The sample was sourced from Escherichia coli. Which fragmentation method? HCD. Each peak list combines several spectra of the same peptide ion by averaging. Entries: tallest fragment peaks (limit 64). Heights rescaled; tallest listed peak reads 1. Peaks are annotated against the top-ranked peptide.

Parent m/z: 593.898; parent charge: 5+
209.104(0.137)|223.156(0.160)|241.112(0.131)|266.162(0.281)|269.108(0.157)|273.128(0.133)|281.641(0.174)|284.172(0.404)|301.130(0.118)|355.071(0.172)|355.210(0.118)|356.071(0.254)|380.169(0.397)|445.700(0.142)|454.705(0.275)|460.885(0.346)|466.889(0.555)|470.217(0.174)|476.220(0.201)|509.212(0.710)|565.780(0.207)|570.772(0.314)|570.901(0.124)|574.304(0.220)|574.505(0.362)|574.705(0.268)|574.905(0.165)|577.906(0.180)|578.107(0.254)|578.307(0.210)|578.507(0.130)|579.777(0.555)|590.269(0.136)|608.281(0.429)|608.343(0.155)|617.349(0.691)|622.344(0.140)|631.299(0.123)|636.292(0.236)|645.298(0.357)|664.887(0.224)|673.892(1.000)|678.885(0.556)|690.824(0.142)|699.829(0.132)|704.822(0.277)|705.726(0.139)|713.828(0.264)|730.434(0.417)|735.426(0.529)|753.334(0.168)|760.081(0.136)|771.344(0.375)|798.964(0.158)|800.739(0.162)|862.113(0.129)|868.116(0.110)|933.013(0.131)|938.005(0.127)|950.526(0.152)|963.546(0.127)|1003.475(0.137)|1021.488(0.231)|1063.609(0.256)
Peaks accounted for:
  284.17 y_2
  355.21 y_3
  963.55 y_9
  617.35 y_12^2
  673.89 y_13^2
  730.43 y_14^2
  380.17 b_4
  509.21 b_5
  608.28 b_6
  771.34 b_7
  454.71 b_8^2
  1021.49 b_9
  579.78 b_10^2
  645.30 b_11^2
  266.16 y_2-18
  590.27 b_6-18
  753.33 b_7-18
  445.70 b_8-18^2
  1003.48 b_9-18
  570.77 b_10-18^2
  636.29 b_11-18^2
  574.30 precursor-98^5
  209.10 int. AH
  241.11 int. HM-28
  269.11 int. HM
  301.13 int. YH
  574.51 precursor-98^5 isotope
  574.71 precursor-98^5 2nd isotope
  574.91 precursor-98^5 3rd isotope
Rank 1: HGGQEVYHIHMH[Phospho]LLGGRPLGPMLAHK
Conf.: 0.99
Close rivals: none found
PTMs: phosphorylation on H12; Elemental formula: C129H202N41O34PS2; Matched intensity: 55%; Protein's organism: Escherichia coli; Residues whose order the peaks leave open: H1-Q4, G15-R17, P18-L23, H25-K26